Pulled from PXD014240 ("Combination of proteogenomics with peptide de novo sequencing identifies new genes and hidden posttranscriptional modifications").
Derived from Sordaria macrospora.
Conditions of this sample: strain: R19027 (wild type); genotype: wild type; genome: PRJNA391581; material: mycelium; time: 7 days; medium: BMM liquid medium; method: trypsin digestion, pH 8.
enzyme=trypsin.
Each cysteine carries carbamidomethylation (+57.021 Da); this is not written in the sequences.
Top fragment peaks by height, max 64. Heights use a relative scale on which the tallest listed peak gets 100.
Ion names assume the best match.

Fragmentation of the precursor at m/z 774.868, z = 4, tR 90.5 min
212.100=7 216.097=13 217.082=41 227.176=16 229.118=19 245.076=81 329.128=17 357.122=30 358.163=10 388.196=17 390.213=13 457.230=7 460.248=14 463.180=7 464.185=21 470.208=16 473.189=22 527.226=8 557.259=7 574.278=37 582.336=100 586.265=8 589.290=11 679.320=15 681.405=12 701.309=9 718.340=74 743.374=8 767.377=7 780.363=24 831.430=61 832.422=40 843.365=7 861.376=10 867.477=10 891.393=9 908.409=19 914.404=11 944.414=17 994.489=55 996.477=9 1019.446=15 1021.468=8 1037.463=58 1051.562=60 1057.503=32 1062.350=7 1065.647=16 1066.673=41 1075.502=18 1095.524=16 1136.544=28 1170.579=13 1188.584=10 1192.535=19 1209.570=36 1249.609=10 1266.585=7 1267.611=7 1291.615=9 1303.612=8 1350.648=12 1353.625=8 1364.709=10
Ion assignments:
217.082 a2
245.076 b2
358.163 b3
457.230 internal LDLD
460.248 y4
473.189 b4
586.265 b5
589.290 y5
701.309 b6
718.340 y6
831.430 y7
914.404 b8
994.489 y8
1095.524 y9
1192.535 y10-NH3
1209.570 y10
1291.615 y11-NH3
1303.612 y23-H2O 2+
Potential peptides:
1) DELDLDGRPNLNMASFVNTYIEENAQK - 0.99
PTMs: none
Formula: C132H206N36O48S
Matched intensity: 36%
Bond coverage: 13 of 26
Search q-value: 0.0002
Neutral mass: 3095.443 Da
Likely interfering peptide: CNVIGTDISPSQPSWVPPNVR/3 at m/z 775.06, with y5 582.336, y6 681.405, y7 867.477, y9 1051.562